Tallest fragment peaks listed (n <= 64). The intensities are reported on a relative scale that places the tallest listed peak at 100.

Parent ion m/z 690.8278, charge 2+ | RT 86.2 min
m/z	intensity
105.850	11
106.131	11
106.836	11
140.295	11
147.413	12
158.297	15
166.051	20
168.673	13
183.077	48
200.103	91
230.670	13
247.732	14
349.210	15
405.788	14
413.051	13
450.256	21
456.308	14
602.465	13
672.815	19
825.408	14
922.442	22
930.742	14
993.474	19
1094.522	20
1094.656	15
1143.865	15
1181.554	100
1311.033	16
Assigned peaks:
349.210 y3 +TTK
450.256 y4 +T
922.442 y8
993.474 y9 +A
1094.522 y10 +T
1181.554 y11 +S
200.103 b2 +AQ
183.077 b2-NH3
Likeliest peptide: AQSTADEVETTTK - very high, 99%
PTMs: none
Formula: C55H93N15O26
Backbone bonds with an ion: 6 of 12
Source protein: Bm2798 (Bm2798, A0A0J9Y6K8)
Species: Brugia malayi
Observed mass: 1379.641 Da
Stretches of unproven order: A1-Q2, D6-E9, T11-K13

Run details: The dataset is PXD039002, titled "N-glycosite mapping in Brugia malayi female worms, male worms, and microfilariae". organism=Brugia malayi. The study maps N-linked glycosylation sites across the proteome of the filarial parasite Brugia malayi at three host stages: adult female worms, adult male worms and microfilariae. Tryptic peptides were deglycosylated with PNGase F in 18O water, either without enrichment (total) or after Fbs1-GYR enrichment of N-glycopeptides. Each stage sample was a pooled lysate analysed in technical triplicate. Sample conditions: material: whole worms; time: adult male; treatment: PNGase F deglycosylation in 18O water; extract: total tryptic peptides (no enrichment). Peptides were generated by digestion with trypsin. For these measurements the instrument was Q Exactive.